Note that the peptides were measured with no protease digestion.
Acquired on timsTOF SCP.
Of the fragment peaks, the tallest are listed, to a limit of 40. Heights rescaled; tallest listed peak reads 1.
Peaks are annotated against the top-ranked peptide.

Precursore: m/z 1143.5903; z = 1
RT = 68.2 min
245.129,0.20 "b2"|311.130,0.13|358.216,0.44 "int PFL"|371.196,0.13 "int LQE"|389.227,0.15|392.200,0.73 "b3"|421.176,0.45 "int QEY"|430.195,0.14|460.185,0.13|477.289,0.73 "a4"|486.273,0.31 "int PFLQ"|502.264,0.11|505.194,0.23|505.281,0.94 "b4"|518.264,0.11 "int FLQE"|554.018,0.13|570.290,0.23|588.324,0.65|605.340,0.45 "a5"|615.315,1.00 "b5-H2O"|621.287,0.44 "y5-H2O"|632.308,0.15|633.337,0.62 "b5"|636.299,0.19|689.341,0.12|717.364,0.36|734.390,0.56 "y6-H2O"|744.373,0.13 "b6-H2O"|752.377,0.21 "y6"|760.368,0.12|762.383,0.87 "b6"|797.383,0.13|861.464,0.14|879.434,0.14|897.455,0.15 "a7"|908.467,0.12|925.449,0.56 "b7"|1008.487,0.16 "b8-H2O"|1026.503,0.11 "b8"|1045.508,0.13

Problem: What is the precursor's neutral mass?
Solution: The m/z less the proton mass (1.00728), all multiplied by 1, is 1142.583 Da.

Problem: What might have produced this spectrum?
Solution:
* FPFLQEYTV, near certain, 99%

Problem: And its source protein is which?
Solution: Glutathione S-transferase A4 (GSTA4, O15217), residues 178 to 186.